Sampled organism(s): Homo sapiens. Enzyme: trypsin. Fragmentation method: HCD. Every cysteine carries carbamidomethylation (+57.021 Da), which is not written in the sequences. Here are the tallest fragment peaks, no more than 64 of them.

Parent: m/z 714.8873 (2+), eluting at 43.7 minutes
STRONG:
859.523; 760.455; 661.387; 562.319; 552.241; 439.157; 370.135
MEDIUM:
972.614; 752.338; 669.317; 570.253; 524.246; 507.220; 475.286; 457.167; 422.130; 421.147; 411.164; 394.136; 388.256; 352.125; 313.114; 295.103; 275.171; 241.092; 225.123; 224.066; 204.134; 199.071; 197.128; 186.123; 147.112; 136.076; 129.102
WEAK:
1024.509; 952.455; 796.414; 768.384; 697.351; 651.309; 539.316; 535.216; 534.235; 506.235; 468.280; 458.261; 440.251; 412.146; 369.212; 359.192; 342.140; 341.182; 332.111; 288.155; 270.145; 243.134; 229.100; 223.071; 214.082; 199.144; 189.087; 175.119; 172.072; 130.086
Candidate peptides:
1. (pyro)-QSNGSIVVVSSLAGK (high)
Modifications: cyclisation to pyroglutamate on the N-terminus; Molecular formula: C61H105N17O22; Error: -1.4 ppm; Intensity explained: 73%; Taxon: Homo sapiens; Observed mass: 1427.760 Da; Order taken from the database: Q1-S2
Marked peaks: y1-H2O at 129.102, y1-NH3 at 130.086, y1 at 147.112, internal NG at 172.072, y2-H2O at 186.123, b2 at 199.071, internal VV at 199.144, y2 at 204.134, internal SSL-H2O at 270.145, y3 at 275.171, internal SSL at 288.155, b3-H2O at 295.103, b3 at 313.114, a4 at 342.140, b4-H2O at 352.125, internal SSLA at 359.192, b4 at 370.135, y4 at 388.256, b5-H2O at 439.157, b5 at 457.167, y5-NH3 at 458.261, y5 at 475.286, b6-H2O at 552.241, y6 at 562.319, b6 at 570.253, b7-H2O at 651.309, y7 at 661.387, b7 at 669.317, y8 at 760.455, b8 at 768.384, y9 at 859.523, y10 at 972.614